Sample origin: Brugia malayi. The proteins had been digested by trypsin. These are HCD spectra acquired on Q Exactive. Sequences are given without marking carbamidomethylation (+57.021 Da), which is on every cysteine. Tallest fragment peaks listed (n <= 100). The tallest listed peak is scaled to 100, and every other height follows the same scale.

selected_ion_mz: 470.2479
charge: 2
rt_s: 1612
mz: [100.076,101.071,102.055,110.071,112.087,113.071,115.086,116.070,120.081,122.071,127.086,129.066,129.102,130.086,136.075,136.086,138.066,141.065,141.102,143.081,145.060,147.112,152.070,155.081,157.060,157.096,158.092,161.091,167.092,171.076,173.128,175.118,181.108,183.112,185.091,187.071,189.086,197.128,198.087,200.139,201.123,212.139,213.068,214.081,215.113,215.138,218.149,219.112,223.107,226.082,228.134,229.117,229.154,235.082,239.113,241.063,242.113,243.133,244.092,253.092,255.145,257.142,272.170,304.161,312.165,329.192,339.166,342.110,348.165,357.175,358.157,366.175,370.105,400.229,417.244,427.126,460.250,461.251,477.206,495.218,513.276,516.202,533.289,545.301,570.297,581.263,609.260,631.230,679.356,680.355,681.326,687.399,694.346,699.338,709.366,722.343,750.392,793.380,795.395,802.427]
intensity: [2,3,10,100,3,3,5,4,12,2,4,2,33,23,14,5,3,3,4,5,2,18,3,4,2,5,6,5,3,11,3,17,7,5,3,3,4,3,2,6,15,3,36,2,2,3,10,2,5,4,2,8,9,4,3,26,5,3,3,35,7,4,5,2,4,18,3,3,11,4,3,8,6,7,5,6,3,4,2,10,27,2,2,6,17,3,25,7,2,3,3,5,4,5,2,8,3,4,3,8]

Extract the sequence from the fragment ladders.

The precursor is at m/z 470.2479, its charge is 2+, and its neutral mass is 938.481 Da.

y ladder, starting at 19.018 for water plus a proton, read from the C-terminus:
y1 147.112: +128.094 = K
y2 218.149: +71.037 = A
y? 687.399: +469.250 = unidentified residues
y? 802.427: +115.028 = D
Beyond the last y ion, up to the whole peptide (MH+): 137.06 = H

b ladder, read from the N-terminal end, beginning with a proton (1.007):
b2 253.092: +252.085 = a gap that may be D + H (this step gives no order)
b3 366.175: +113.083 = L/I
b4 495.218: +129.043 = E
b5 609.260: +114.042 = N
b6 722.343: +113.083 = L/I
b7 793.380: +71.037 = A
(MH+ - H2O) less the final b ion: 128.10 = K

The matched peptide is HDLENIAK, calculated mass 938.482 Da. Note that the steps do not separate L from I.

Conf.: confident, 99%
Assigned peaks: {"immonium E": 102.055, "immonium H": 110.071, "y1-H2O": 129.102, "y1-NH3": 130.086, "y1": 147.112, "y2-H2O": 200.139, "y2-NH3": 201.123, "y2": 218.149, "b2-H2O": 235.082, "b2": 253.092, "int(LEN-H2O)": 339.166, "b3-H2O": 348.165, "int(LEN)": 357.175, "int(DLE)": 358.157, "b3": 366.175, "b4-H2O": 477.206, "b4": 495.218, "a5": 581.263, "b5": 609.260, "y6": 687.399, "a6": 694.346, "b6": 722.343, "b7": 793.380, "y7": 802.427}